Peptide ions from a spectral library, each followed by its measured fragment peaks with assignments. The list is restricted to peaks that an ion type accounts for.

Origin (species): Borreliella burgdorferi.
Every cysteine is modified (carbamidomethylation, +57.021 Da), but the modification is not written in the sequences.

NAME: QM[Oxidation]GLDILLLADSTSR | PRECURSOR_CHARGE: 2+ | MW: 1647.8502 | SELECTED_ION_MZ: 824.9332
m/z (Th) & Int. & assignment \\
101.071 & 6 & a1 \\
175.119 & 9 & y1 \\
199.180 & 3 & IL-28 internal \\
212.103 & 5 & b2-64 \\
227.176 & 4 & IL internal \\
245.125 & 3 & y2-17 \\
258.091 & 5 & b2-18 \\
259.075 & 20 & b2-17 \\
276.101 & 11 & b2 \\
286.140 & 10 & GLD internal \\
315.112 & 4 & b3-18 \\
316.096 & 38 & b3-17 \\
333.123 & 3 & b3 \\
428.197 & 4 & b4-18 \\
429.181 & 17 & b4-17 \\
433.176 & 5 & M[Oxidation]GLD internal \\
450.231 & 47 & y4 \\
543.224 & 17 & b5-18 \\
544.208 & 61 & b5-17 \\
561.233 & 5 & b5 \\
565.259 & 17 & y5 \\
636.296 & 46 & y6 \\
656.308 & 3 & b6-18 \\
657.293 & 15 & b6-17 \\
674.319 & 3 & b6 \\
749.380 & 63 & y7 \\
770.379 & 7 & b7-17 \\
815.929 & 32 & p-18^2+ \\
862.464 & 86 & y8 \\
975.549 & 100 & y9 \\
1088.633 & 54 & y10 \\
1203.659 & 74 & y11 \\
1316.744 & 9 & y12 \\
1373.764 & 60 & y13 \\
1456.807 & 4 & y14-64 \\
END
Estimated confidence: 0.99

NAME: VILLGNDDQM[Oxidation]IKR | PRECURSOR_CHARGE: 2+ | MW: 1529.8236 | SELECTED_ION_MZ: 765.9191
m/z (Th) & Int. & assignment \\
175.119 & 16 & y1 \\
185.165 & 69 & a2 \\
199.181 & 19 & IL-28 internal \\
213.160 & 100 & b2 \\
227.176 & 13 & IL internal \\
284.197 & 3 & LLG internal \\
303.215 & 7 & y2 \\
326.245 & 42 & b3 \\
416.299 & 3 & y3 \\
514.761 & 8 & y9-64^2+ \\
518.249 & 2 & y8^2+ \\
518.750 & 3 & y8^2+ M+1 \\
546.759 & 9 & y9^2+ \\
563.334 & 3 & y4 \\
571.303 & 12 & y10-64^2+ \\
603.302 & 16 & y10^2+ \\
627.395 & 13 & y5-64 \\
627.845 & 9 & y11-64^2+ \\
659.844 & 11 & y11^2+ \\
660.346 & 14 & y11^2+ M+1 \\
691.393 & 13 & y5 \\
733.921 & 4 & p-64^2+ \\
742.422 & 10 & y6-64 \\
806.420 & 11 & y6 \\
857.449 & 7 & y7-64 \\
921.448 & 10 & y7 \\
971.491 & 14 & y8-64 \\
1028.512 & 76 & y9-64 \\
1035.490 & 13 & y8 \\
1074.495 & 3 & y9-18 \\
1075.490 & 9 & y9-17 \\
1092.511 & 67 & y9 \\
1141.597 & 37 & y10-64 \\
1188.575 & 3 & y10-17 \\
1205.595 & 31 & y10 \\
1254.681 & 33 & y11-64 \\
1301.657 & 4 & y11-17 \\
1318.678 & 21 & y11 \\
END
Estimated confidence: 0.99

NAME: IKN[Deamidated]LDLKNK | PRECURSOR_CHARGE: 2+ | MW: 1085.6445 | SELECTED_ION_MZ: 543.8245
m/z (Th) & Int. & assignment \\
84.082 & 18 & imm(K-17) \\
86.097 & 28 & imm(L/I) \\
129.103 & 100 & y1-18 \\
130.087 & 6 & y1-17 \\
147.114 & 10 & y1 \\
201.125 & 5 & N[Deamidated]L-28 internal \\
225.161 & 2 & b2-17 \\
229.120 & 11 & N[Deamidated]L internal \\
242.188 & 5 & b2 \\
244.131 & 2 & y2-17 \\
339.206 & 1 & b3-18 \\
342.206 & 6 & LDL internal \\
357.217 & 7 & b3 \\
389.243 & 11 & y3 \\
442.307 & 1 & a4 \\
457.234 & 15 & N[Deamidated]LDL internal \\
470.302 & 3 & b4 \\
478.773 & 8 & y8-17^2+ \\
487.287 & 20 & y8^2+ \\
567.319 & 1 & b5-18 \\
585.330 & 4 & b5 \\
617.356 & 13 & y5 \\
698.415 & 5 & b6 \\
730.442 & 13 & y6 \\
827.458 & 5 & y7-18 \\
845.469 & 73 & y7 \\
973.565 & 15 & y8 \\
END
Estimated confidence: 0.90